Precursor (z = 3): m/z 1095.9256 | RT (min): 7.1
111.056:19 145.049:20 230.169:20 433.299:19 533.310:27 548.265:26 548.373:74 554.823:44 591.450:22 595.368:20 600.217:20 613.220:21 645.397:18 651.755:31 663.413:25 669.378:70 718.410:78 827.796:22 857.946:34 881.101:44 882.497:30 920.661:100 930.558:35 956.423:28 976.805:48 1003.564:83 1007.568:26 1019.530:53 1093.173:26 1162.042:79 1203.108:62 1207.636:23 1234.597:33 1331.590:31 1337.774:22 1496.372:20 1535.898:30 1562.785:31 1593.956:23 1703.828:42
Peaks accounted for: 548.373 y2 +PK(tmtpro); 663.413 y3 +D; 1007.568 y7; 433.299 b2^2+ +(tmtpro)-QK(tmtpro); 1337.774 b6; 669.378 b6^2+; 1535.898 b8 +VV; 1019.530 b14^2+; 645.397 y3-18
Putative peptide: (tmtpro)-QK(tmtpro)EDVEVVGGSDGEGAIGLSSDPK(tmtpro)
Probability: 90%
Mods: a TMTpro tag on the N-terminus, a TMTpro tag on K2 and a TMTpro tag on K24
Calculated mass: 3284.7558 Da
Error: -0.2 ppm
Intensity explained: 23%
Bonds covered: 7 of 23
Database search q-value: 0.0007
Protein match: Anaphase-promoting complex subunit CDC26 (CDC26, Q8NHZ8)
Taxon: Homo sapiens
Measured neutral mass: 3284.755 Da
Order taken from the database: Q1-K2, E3-E6, G9-E14, G15-I17, G18-S21, P23-K24

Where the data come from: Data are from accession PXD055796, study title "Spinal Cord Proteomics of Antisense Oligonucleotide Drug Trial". Sampled organism(s): Homo sapiens. Conditions of this sample: run type: fraction series; material: spinal cord tissue; extract: high-pH reversed-phase peptide fraction; fraction: 60. The proteins underwent trypsin digestion. Tandem mass spectra were obtained on Orbitrap Astral by means of HCD fragmentation.